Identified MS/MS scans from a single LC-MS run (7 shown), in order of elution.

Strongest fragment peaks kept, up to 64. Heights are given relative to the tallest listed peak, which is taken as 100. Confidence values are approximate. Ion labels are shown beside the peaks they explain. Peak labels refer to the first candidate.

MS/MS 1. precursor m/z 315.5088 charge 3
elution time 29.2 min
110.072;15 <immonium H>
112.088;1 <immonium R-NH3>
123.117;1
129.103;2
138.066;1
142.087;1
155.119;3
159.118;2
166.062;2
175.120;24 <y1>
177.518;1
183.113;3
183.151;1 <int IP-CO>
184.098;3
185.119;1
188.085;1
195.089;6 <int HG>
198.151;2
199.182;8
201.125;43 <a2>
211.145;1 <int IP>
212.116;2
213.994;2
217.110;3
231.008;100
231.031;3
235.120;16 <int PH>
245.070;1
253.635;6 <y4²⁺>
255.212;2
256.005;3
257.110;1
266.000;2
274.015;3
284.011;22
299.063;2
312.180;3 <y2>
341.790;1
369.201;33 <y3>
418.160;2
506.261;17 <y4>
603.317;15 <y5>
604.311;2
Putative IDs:
- N[Deamidated]LIPHGHR - almost certain
Explained intensity: 50%

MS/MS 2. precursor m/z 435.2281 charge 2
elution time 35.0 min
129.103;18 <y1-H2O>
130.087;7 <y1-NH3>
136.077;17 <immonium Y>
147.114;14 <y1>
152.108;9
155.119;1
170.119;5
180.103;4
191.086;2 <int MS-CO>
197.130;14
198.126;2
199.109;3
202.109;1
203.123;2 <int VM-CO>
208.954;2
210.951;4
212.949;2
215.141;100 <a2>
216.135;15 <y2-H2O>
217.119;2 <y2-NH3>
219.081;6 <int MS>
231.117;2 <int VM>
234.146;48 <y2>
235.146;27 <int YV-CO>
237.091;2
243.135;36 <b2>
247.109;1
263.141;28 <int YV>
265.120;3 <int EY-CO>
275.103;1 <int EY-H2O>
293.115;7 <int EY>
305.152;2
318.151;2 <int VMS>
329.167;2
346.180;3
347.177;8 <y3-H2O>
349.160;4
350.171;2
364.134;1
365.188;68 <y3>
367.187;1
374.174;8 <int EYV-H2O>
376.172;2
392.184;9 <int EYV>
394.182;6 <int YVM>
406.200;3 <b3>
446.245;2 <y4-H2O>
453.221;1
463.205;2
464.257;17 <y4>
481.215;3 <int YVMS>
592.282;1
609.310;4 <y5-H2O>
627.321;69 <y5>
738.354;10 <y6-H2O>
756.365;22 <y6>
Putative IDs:
- LEYVMSK - almost certain
Explained intensity: 89%

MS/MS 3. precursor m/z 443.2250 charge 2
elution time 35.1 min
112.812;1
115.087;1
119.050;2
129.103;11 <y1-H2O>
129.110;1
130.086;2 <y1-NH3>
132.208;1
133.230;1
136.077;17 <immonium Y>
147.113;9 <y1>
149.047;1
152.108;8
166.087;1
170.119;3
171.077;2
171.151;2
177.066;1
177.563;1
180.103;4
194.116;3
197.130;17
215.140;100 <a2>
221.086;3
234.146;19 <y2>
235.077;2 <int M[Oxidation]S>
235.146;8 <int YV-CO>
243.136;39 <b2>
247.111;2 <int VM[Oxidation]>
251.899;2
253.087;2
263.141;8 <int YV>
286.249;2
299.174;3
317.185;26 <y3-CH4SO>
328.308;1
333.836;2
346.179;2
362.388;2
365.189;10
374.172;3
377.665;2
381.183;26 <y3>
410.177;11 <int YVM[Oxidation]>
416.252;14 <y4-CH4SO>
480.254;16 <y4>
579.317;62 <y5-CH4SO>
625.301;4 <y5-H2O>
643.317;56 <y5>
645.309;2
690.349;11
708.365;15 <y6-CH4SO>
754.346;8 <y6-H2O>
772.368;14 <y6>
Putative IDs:
- LEYVM[Oxidation]SK - almost certain
Explained intensity: 83%

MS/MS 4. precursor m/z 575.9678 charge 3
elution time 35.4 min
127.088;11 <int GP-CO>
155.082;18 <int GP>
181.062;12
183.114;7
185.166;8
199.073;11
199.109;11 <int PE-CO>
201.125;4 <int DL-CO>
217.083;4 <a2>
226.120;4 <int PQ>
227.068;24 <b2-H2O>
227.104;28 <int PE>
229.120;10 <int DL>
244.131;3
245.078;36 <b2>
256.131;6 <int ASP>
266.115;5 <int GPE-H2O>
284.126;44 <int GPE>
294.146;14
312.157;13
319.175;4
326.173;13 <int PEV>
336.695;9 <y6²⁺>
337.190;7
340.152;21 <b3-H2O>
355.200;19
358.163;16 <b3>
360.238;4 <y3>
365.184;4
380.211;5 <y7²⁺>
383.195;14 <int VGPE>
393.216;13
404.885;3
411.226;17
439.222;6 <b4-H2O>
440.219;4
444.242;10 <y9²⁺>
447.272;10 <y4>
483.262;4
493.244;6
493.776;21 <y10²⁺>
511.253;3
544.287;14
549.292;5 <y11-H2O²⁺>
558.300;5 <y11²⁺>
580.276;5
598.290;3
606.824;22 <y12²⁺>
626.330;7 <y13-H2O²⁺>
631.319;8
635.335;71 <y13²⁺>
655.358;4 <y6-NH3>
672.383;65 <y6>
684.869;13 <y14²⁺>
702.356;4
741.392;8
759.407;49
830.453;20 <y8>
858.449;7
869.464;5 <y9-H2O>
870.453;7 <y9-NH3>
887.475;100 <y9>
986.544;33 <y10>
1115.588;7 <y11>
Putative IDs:
- EDLVGPEVGASPQSGRK - almost certain
Explained intensity: 74%

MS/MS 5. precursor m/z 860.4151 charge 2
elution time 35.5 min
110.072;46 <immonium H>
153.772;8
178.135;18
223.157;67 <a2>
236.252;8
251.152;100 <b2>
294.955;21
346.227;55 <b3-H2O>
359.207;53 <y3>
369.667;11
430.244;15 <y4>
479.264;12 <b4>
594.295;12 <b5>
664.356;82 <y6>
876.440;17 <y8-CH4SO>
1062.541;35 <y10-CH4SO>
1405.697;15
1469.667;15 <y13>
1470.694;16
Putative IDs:
- HLLDDSVM[Oxidation]EPHAPSR - highly likely
Explained intensity: 84%

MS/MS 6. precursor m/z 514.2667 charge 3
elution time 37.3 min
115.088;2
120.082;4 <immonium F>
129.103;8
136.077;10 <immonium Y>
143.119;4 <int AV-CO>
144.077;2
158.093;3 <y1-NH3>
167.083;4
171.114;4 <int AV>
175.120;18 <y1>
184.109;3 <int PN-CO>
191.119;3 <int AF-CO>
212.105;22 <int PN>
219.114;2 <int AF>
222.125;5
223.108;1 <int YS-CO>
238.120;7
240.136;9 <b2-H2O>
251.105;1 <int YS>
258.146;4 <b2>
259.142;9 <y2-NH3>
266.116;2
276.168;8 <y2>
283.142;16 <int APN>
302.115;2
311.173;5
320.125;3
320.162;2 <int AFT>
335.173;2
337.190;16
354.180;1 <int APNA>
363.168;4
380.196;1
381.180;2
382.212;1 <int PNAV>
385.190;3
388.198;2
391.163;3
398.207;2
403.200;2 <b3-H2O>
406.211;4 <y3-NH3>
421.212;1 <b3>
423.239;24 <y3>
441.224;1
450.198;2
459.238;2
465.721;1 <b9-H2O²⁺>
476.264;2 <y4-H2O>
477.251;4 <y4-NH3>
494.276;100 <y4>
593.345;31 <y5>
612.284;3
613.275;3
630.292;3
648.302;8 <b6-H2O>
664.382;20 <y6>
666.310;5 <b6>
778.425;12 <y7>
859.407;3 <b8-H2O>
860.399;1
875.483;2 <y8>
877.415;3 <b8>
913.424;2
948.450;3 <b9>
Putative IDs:
- EKYSSAPNAVAFTR - almost certain
Explained intensity: 79%

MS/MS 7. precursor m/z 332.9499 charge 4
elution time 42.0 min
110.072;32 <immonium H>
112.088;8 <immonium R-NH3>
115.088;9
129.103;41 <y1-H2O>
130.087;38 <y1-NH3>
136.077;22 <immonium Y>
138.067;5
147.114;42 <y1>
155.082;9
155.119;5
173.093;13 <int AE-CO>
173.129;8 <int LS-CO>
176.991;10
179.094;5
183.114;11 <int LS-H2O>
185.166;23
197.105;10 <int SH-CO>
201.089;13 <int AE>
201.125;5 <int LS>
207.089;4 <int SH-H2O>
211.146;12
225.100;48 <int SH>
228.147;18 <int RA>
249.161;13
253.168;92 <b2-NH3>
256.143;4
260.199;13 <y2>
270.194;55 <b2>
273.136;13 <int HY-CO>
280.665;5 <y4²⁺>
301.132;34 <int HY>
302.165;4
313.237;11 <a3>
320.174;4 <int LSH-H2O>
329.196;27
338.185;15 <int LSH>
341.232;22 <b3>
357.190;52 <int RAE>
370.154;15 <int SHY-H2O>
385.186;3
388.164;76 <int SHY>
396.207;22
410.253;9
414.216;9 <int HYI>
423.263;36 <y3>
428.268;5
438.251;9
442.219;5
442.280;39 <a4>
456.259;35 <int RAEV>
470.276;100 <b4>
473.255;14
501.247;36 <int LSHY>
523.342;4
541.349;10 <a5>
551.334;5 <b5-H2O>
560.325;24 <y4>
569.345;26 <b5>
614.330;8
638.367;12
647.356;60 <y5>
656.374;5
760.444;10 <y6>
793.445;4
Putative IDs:
- IRAEVLSHYIK - almost certain
Explained intensity: 83%

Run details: The sample was taken from Homo sapiens. The proteins underwent trypsin digestion. Frag. method: HCD.